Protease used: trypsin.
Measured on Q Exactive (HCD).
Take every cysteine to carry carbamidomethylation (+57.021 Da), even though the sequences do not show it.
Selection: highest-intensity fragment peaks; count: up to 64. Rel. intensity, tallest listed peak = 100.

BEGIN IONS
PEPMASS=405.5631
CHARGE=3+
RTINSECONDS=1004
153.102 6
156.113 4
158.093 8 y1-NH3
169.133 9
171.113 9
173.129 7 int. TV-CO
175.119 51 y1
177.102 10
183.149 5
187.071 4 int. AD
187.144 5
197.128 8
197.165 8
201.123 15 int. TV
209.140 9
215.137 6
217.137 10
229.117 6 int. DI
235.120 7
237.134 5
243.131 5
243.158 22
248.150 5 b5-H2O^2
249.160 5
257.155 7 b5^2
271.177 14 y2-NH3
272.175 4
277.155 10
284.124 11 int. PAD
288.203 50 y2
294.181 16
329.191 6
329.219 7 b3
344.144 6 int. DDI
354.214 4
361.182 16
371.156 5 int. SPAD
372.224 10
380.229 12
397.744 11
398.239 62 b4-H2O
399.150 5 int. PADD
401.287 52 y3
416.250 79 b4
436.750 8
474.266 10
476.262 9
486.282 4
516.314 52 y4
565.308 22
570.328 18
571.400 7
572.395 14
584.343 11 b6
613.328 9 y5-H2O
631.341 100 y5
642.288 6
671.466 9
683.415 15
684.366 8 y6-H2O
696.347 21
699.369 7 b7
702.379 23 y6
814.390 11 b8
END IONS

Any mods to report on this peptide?
Negative.

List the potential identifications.
KTVSPADDILR, very high, 99%

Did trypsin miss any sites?
Yes, 1; the enzyme did not cut after K1.

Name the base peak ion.
The peak at m/z 631.341 is assigned to y5, which represents the last 5 residues (DDILR), charge 1+.

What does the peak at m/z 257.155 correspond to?
The peak at m/z 257.155 is assigned to b5^2, which represents the first 5 residues (KTVSP), charge 2+.

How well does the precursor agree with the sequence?
Since the calculated m/z is 405.5628, the error works out to +0.7 ppm.